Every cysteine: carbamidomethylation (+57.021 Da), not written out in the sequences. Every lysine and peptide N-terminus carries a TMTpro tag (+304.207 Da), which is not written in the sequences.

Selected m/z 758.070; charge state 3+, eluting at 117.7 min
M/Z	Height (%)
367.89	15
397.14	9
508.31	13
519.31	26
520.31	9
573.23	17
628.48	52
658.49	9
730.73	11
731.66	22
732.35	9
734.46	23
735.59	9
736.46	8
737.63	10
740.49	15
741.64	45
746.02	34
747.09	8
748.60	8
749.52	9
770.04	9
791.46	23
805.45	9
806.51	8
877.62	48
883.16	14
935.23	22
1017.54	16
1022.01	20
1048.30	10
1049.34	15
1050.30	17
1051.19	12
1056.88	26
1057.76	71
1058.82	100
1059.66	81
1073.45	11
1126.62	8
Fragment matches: 367.89 [y4++ or b4++], 508.31 [y2], 519.31 [b2], 520.31 [b2 M+1], 628.48 [y9++], 732.35 [b11-H2O++], 741.64 [b11++], 770.04 [y12++ or b12++], 791.46 [y5], 805.45 [b5], 877.62 [y14++], 883.16 [b14++], 935.23 [y15++], 1017.54 [b7]
Proposed peptides: {"VDTNAPDLSLEGPEGK with a sodium ion in place of a proton (+21.982 Da); the site is not settled": "fairly confident"}
From protein: Neuroblast differentiation-associated protein AHNAK (AHNAK, Q09666)
Protein positions: 1034-1049
Neutral mass: 2271.188 Da

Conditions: The biological source of the sample is Homo sapiens. Experimental condition: strain: HEK293A; material: cells; extract: streptavidin pulldown of biotinylated proteins; multiplexed conditions: Galphaq(Q209L)-TurboID, Galphaq(wild type)-TurboID, TurboID-CaaX control. Enzyme: trypsin. Note that the data were acquired on Orbitrap Fusion with CID fragmentation. Fragments were measured at unit resolution, so match them within 0.5 m/z.